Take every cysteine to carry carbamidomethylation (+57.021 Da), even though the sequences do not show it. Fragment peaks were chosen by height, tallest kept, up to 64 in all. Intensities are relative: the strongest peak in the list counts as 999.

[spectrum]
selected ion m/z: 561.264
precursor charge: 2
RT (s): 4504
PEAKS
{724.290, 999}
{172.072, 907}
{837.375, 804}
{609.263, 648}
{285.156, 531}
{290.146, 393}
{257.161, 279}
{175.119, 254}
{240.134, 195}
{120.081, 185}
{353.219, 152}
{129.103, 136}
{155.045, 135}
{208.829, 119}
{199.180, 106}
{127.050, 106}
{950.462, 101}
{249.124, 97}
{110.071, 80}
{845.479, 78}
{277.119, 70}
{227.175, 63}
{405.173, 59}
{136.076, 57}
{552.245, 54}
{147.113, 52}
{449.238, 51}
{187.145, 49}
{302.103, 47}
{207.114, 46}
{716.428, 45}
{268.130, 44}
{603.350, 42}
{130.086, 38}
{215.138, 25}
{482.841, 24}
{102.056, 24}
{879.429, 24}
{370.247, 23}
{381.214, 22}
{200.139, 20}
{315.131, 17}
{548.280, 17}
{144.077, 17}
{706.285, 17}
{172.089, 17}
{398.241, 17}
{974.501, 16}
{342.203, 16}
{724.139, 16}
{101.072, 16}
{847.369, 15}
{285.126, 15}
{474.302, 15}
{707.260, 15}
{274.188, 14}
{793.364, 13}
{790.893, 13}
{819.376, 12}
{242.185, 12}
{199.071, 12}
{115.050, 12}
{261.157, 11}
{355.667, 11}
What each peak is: 175.119 = y1 +R, 290.146 = y2 +D, 405.173 = y3 +D, 552.245 = y4 +F, 609.263 = y5 +G, 724.290 = y6 +D, 837.375 = y7 +L, 950.462 = y8 +I, 172.072 = b2 +GN, 285.156 = b3 +I, 398.241 = b4 +L, 706.285 = y6-H2O, 707.260 = y6-NH3, 155.045 = b2-NH3, 268.130 = b3-NH3, 381.214 = b4-NH3, 144.077 = a2, 257.161 = a3, 370.247 = a4, 199.180 = int IL-CO, 227.175 = int IL, 342.203 = int ILD, 120.081 = F immonium
Peptide candidates: {"GNILDGFDDR": "secure"}
Mods: none | Formula: C47H72N14O18 | Calculated monoisotopic mass: 1120.5149 Da | Explained intensity: 76% | Order taken from the database: G1-N2

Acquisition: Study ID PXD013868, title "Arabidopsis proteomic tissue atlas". Sample: Arabidopsis thaliana. Recorded for this sample: strain: Columbia-0; genotype: wild type. Proteolytic enzyme: trypsin. Instrument: Q Exactive HF, HCD.